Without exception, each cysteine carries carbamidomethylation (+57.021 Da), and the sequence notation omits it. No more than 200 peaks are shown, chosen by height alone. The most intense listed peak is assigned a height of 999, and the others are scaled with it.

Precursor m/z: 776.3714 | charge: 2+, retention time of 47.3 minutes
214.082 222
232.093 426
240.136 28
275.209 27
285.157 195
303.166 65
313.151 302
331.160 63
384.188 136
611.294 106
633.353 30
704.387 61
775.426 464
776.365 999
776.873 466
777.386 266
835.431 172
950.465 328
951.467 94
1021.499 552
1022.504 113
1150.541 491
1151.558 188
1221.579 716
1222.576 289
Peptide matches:
1. SGSVAEADMATQEKK - 99%
Chemical formula: C62H106N18O26S | Cleavages seen: 9 of 14 | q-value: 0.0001 | Organism: Pseudomonas putida | Precursor neutral mass: 1550.728 Da | Residues whose order the peaks leave open: S1-S3, T11-E13
What each peak is: 275.209 (y2); 633.353 (y5); 704.387 (y6); 835.431 (y7); 950.465 (y8); 1021.499 (y9); 1150.541 (y10); 1221.579 (y11); 611.294 (y11^2); 232.093 (b3); 331.160 (b4); 214.082 (b3-H2O); 313.151 (b4-H2O); 384.188 (b5-H2O); 303.166 (a4); 776.365 (parent^2); 776.873 (parent^2 M+1); 951.467 (y8 M+1); 1022.504 (y9 M+1); 1222.576 (y11 M+1)

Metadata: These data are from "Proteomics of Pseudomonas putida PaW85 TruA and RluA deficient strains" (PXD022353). Organism of origin: Pseudomonas putida KT2440. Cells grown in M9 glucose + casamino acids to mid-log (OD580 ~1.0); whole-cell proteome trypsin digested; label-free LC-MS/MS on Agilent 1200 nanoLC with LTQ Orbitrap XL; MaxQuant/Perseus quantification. Recorded for this sample: strain: PaW85 (KT2440 isogenic); material: whole cells; genotype: truA deletion; medium: M9 glucose + casamino acids; time: mid-log phase. Proteolysis: trypsin. Data were collected on LTQ Orbitrap XL.